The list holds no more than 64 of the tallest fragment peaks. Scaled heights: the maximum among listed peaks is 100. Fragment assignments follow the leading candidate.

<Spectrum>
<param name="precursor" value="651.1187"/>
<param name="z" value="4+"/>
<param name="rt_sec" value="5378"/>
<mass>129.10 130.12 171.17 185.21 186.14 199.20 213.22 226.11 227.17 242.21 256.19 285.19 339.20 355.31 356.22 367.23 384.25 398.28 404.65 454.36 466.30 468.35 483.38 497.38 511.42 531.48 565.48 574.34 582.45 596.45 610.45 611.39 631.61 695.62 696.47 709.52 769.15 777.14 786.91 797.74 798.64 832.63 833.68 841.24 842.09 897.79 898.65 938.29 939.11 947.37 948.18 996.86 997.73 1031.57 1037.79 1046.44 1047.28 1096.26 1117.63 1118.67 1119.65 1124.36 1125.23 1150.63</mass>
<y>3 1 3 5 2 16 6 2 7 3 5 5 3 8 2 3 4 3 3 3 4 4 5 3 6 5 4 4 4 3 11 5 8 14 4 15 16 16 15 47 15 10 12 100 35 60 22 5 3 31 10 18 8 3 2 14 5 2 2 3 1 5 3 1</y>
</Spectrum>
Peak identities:
- y1-H2O, 129.10
- a2, 199.20
- b2, 227.17
- b3, 355.31
- b3 isotope, 356.22
- a5, 483.38
- b5, 511.42
- y4, 531.48
- y9(2+), 574.34
- a6, 582.45
- b6, 610.45
- b6 isotope, 611.39
- y10(2+), 631.61
- y11(2+), 695.62
- b7, 709.52
- y12(2+), 769.15
- y13(2+), 797.74
- y14(2+) or b16-H2O(2+), 841.24
- y15(2+), 897.79
- y16(2+), 947.37
- y17(2+), 996.86
- y18(2+), 1046.44
- y20(2+), 1124.36
Putative peptide: ILQGVVVVLSGFQNPFRSELRDK (0.99)
Elemental formula: C118H193N33O33; Calculated monoisotopic mass: 2600.4439 Da; Precursor error: +0.7 ppm; Share of listed intensity explained: 62%; Bonds covered: 12 of 22; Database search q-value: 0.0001; Species: Homo sapiens; Measured neutral mass: 2600.446 Da; Stretches of unproven order: G4-V5, L9-S10, P15-E19, L20-K23

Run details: The specimen is from Homo sapiens. Sample details: strain: HEK293T; material: cells; extract: GFP-Trap immunoprecipitate, on-bead tryptic digest. The protein sample was treated with trypsin for digestion. Spectra were acquired by HCD fragmentation; the instrument was Orbitrap Fusion. Expect fragment mass errors of up to 0.5 m/z.